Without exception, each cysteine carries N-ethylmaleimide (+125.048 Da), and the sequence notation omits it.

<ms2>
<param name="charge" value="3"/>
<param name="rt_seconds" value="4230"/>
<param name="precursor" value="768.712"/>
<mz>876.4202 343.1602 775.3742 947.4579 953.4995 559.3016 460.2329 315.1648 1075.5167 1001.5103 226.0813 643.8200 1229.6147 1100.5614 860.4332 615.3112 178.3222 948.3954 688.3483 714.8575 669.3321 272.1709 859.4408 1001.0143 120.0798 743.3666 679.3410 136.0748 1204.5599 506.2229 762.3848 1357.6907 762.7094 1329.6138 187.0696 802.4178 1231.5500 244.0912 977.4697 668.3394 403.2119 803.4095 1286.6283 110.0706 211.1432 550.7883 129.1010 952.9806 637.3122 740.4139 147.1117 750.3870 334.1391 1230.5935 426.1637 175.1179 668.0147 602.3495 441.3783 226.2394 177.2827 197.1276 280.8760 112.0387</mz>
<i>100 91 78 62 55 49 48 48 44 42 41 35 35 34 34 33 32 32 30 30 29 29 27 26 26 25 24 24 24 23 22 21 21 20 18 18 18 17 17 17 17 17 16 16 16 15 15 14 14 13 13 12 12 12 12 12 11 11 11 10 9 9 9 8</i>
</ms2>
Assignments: y8 (876.4202) | y7 (775.3742) | y9 (947.4579) | b9 (953.4995) | y5 (559.3016) | y4 (460.2329) | y11 (1075.5167) | b12++ (643.8200) | b11 (1229.6147) | b10 (1100.5614) | b11++ (615.3112) | y6 (688.3483) | b14++ (714.8575) | y2 (272.1709) | F immonium (120.0798) | b7 (743.3666) | b13++ (679.3410) | y12 (1204.5599) | precursor-H2O+++ (762.7094) | b2 (187.0696) | y3 (403.2119) | b12 (1286.6283) | internal-LP (211.1432) | b10++ (550.7883) | internal-FEG (334.1391) | y1 (175.1179)
Sequence: GEATDRLPLFEGAATSEVGMPR
Match confidence: firm, 99%
Mods: none; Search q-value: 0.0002; Neutral mass: 2303.114 Da

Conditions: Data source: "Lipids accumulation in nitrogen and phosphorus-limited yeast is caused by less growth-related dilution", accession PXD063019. The study's record names Yarrowia lipolytica and Rhodotorula toruloides. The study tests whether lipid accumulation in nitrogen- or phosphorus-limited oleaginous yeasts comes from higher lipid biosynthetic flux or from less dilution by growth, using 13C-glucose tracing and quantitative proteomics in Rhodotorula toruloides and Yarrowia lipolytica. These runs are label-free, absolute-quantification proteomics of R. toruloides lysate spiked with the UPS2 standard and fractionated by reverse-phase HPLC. The sample: strain: IFO0880; material: cells; method: label-free data-dependent acquisition, Orbitrap Fusion Lumos. Enzyme used for proteolysis: trypsin. Fragmentation was done with HCD.